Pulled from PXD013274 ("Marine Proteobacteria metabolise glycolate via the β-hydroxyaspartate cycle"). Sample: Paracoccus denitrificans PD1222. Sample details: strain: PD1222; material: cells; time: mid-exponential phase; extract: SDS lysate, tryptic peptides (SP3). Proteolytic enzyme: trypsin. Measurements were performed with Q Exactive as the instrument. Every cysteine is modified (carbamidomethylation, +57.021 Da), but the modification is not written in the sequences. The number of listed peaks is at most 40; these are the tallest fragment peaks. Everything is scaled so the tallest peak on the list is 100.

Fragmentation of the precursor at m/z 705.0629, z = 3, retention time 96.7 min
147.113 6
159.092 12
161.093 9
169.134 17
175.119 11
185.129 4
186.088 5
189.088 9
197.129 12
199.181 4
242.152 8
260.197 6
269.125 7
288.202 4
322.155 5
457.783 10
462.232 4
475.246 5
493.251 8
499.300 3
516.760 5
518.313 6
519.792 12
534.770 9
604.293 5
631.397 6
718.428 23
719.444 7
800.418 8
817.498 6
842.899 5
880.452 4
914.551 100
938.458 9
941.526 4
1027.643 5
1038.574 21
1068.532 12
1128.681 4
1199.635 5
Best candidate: TSTGKEPVNATLPVSLVMLR (prob. 99%)
Formula: C92H161N25O29S | Monoisotopic mass: 2112.1613 Da | Error: +2.6 ppm | Share of listed intensity explained: 69% | Backbone bonds with an ion: 13 of 19 | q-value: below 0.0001 | Protein: Deoxyribose-phosphate aldolase (Pden_3897, A1B8W9) | Neutral mass: 2112.167 Da
Explained peaks:
  161.09 a2
  169.13 internal PV-CO
  175.12 y1
  186.09 internal NA
  189.09 b2
  197.13 internal PV
  288.20 y2
  457.78 y8(2+)
  475.25 b5
  493.25 b10(2+)
  518.31 y4
  534.77 b11-H2O(2+)
  604.29 b6
  631.40 y5
  718.43 y6
  800.42 b8
  817.50 y7
  914.55 y8
  1027.64 y9
  1068.53 b11-H2O
  1128.68 y10
  1199.64 b12